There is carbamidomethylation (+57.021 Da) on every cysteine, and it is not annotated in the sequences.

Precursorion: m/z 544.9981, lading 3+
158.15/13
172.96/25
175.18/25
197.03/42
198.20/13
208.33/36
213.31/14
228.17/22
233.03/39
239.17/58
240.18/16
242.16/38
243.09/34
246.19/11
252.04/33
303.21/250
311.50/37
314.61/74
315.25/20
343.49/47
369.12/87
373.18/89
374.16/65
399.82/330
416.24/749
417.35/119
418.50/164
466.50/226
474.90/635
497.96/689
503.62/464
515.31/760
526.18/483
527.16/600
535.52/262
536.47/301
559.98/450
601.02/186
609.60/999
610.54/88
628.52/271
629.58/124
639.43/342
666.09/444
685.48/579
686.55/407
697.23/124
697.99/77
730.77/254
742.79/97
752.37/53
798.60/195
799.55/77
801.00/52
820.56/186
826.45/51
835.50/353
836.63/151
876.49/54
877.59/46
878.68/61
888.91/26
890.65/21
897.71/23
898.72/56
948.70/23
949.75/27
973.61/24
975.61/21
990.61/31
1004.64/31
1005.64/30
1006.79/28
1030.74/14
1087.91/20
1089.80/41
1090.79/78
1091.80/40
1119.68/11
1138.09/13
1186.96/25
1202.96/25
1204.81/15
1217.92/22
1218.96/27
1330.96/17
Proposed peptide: LKDPNAPVIGLVLQR (prob. 99%)
Modifications: none; Monoisotopic mass: 1631.9723 Da; Mass error: +0.1 ppm; Matched intensity: 63%; Measured neutral mass: 1631.972 Da
Fragment matches: y1 +R = 175.18 | y2 +Q = 303.21 | y3 +L = 416.24 | y4 +V = 515.31 | y5 +L = 628.52 | y6 +G = 685.48 | y7 +I = 798.60 | y7(2+) = 399.82 | y8 +V = 897.71 | y9(2+) +P = 497.96 | b2 +LK = 242.16 | b6 = 639.43 | b7(2+) +P = 369.12 | b8 +V = 835.50 | b8(2+) = 418.50 | b9 +I = 948.70 | b9(2+) = 474.90 | b10 +G = 1005.64 | b10(2+) = 503.62 | b11(2+) +L = 559.98 | b12(2+) +V = 609.60 | b13(2+) +L = 666.09 | y3+i = 417.35 | y5+i = 629.58 | y7+i = 799.55 | b8+i = 836.63

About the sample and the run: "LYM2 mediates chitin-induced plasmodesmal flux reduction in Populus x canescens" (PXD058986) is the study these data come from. Species sampled: Populus tremula x Populus alba. Experimental condition: strain: INRA 717-1B4; material: leaf; extract: chitin bead affinity pull-down, SDS-PAGE gel slice in-gel tryptic digest. Enzyme used for proteolysis: trypsin. The experiment used LTQ Orbitrap Velos as its mass spectrometer. Fragment masses are of low resolution, good to about 0.5 m/z.